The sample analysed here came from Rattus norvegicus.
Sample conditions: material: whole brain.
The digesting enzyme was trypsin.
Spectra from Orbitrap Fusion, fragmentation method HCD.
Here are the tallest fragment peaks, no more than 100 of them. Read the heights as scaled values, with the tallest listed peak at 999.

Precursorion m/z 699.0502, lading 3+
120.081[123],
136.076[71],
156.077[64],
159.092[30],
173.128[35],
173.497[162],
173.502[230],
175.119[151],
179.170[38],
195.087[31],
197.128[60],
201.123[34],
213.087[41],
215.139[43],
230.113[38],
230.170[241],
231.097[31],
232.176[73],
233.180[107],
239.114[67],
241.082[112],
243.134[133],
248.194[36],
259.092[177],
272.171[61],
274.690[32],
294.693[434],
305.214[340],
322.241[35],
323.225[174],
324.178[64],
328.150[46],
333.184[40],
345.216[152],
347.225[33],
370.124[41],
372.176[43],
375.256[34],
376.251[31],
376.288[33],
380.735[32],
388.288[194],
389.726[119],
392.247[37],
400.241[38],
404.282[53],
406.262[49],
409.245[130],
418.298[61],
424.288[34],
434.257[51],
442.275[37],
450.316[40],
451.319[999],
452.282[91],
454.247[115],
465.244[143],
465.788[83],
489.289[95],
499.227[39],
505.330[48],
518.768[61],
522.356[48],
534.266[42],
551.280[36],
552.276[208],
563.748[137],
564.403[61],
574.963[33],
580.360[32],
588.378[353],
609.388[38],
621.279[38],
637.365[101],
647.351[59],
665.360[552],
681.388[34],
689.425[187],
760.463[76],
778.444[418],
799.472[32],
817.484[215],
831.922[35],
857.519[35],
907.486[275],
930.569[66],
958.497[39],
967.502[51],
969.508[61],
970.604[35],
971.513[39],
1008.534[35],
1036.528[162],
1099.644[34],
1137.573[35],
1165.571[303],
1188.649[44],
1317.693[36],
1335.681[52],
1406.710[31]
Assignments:
- y1 +K(+304.21), 451.319
- y2 +H, 588.378
- y2++, 294.693
- y3 +T, 689.425
- y3++, 345.216
- y4 +A, 760.463
- y4++, 380.735
- y5 +G, 817.484
- y5++, 409.245
- y6 +L, 930.569
- y6++, 465.788
- y8 +EE, 1188.649
- y9 +E, 1317.693
- b1 +(+304.21)-C(+57.02), 465.244
- b2 +S, 552.276
- b3 +L, 665.360
- b4 +L, 778.444
- b5 +E, 907.486
- b6 +E, 1036.528
- b7 +E, 1165.571
- b9 +LG, 1335.681
- b10 +A, 1406.710
- y5-H2O, 799.472
- y5-H2O++, 400.241
- b2-H2O, 534.266
- b3-H2O, 647.351
- a3, 637.365
- a6, 1008.534
- a7, 1137.573
- internal SL-CO, 173.128
- internal SL, 201.123
- internal LE-CO, 215.139
- internal GAT, 230.113
- internal EE-CO, 231.097
- internal TH, 239.114
- internal EE-H2O, 241.082
- internal LE, 243.134
- internal EE, 259.092
- internal LEE, 372.176
- tag ion, 305.214
Ranked matches:
1. (+304.21)-C(+57.02)SLLEEELGATHK(+304.21)	99%
Chemical formula: C78[13C]14H153N19[15N]4O29S | Calculated mass: 2094.1276 Da | Cleavages seen: 12 of 12 | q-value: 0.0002 | Protein: PTPRF interacting protein alpha 1 (Ppfia1, A0A0G2K3L9) | Position in protein: 189-201 | Organism: Rattus norvegicus | Measured neutral mass: 2094.129 Da